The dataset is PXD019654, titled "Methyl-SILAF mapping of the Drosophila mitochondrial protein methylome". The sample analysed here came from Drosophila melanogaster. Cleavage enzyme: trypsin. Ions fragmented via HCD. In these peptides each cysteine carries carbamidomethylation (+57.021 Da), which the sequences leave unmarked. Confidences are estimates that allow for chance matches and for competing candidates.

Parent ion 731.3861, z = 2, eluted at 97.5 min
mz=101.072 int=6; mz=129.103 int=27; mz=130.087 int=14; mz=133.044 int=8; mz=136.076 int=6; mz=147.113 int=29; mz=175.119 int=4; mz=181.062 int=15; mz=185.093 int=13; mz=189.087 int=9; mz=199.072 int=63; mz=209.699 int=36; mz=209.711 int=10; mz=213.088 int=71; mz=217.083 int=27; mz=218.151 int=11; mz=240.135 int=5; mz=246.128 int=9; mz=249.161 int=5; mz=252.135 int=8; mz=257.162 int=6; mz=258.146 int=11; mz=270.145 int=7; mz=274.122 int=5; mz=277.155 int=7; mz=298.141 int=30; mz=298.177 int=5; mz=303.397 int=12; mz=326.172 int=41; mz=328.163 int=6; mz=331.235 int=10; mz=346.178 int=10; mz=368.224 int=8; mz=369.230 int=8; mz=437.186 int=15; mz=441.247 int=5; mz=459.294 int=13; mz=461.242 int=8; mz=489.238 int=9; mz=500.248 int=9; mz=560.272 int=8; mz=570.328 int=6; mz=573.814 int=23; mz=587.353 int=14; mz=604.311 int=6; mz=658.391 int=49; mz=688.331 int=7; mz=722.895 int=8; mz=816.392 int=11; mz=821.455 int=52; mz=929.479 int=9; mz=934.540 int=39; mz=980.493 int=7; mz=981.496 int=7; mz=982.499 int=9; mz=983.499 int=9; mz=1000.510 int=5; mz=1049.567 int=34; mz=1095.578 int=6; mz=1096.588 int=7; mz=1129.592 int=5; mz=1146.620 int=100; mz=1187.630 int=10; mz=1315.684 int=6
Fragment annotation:
ion	m/z
y1 +K	147.113
y2 +A	218.151
y3 +L	331.235
y4 +Q	459.294
y5 +Q	587.353
y6 +A	658.391
y7 +Y	821.455
y8 +L	934.540
y9 +D	1049.567
y10 +P	1146.620
y10++	573.814
b2 +ES	217.083
y1-H2O	129.103
y1-NH3	130.087
y5-NH3	570.328
y10-NH3	1129.592
y12-NH3	1315.684
b2-H2O	199.072
b3-H2O	298.141
a2	189.087
internal PD-CO	185.093
internal PD	213.088
internal LY-CO	249.161
internal LY	277.155
internal PDL	326.172
internal AQQ	328.163
internal AQQL	441.247
internal PDLY	489.238
internal PDLYA	560.272
internal PDLYAQ	688.331
immonium Q	101.072
immonium Y	136.076
Interpretation: ESVPDLYAQQLAK
Probability correct: 99%
Also possible: none
Formula: C65H104N16O22; Backbone bonds with an ion: 11 of 12; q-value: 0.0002; Species: Drosophila melanogaster